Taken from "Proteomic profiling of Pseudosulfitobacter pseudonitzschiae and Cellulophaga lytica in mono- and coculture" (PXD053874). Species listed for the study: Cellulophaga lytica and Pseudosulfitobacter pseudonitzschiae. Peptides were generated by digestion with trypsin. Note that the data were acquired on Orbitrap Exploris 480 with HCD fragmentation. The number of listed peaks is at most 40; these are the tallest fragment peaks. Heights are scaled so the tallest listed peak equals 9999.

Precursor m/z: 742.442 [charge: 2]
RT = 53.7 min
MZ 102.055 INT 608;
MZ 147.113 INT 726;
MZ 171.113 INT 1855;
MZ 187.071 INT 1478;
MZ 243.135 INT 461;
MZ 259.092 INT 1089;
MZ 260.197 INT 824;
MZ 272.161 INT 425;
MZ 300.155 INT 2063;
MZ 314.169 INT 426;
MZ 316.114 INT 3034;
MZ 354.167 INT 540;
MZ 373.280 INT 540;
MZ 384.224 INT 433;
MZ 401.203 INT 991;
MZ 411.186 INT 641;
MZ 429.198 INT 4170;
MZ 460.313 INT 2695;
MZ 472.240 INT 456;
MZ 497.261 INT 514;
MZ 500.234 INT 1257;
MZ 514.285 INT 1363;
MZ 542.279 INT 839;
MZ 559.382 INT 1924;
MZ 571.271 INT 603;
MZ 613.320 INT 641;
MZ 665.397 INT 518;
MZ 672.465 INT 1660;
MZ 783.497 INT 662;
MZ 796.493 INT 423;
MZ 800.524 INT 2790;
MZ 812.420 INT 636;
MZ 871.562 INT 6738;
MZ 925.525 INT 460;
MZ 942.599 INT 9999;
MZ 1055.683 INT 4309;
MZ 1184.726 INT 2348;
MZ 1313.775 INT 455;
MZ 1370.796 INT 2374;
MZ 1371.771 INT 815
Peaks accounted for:
| m/z | ion |
|---|---|
| 102.055 | imm. E |
| 147.113 | y1 |
| 171.113 | b2 |
| 187.071 | GE internal |
| 243.135 | EL internal |
| 259.092 | EE internal |
| 260.197 | y2 |
| 272.161 | a3 |
| 300.155 | b3 |
| 314.169 | ELA internal |
| 316.114 | GEE internal |
| 373.280 | y3 |
| 384.224 | LAAQ internal |
| 401.203 | a4 |
| 411.186 | b4-H2O |
| 429.198 | b4 |
| 460.313 | y4 |
| 514.285 | a5 |
| 542.279 | b5 |
| 559.382 | y5 |
| 613.320 | b6 |
| 672.465 | y6 |
| 783.497 | y7-NH3 |
| 800.524 | y7 |
| 812.420 | b8 |
| 871.562 | y8 |
| 942.599 | y9 |
| 1055.683 | y10 |
| 1184.726 | y11 |
| 1313.775 | y12 |
| 1370.796 | y13 |
Leading candidate: IGEELAAQIVSLLK
Reliability: 99%
Modified residues: none
Monoisotopic mass: 1482.8657 Da
Share of listed intensity explained: 91%
Taxon: Cellulophaga lytica
Measured neutral mass: 1482.869 Da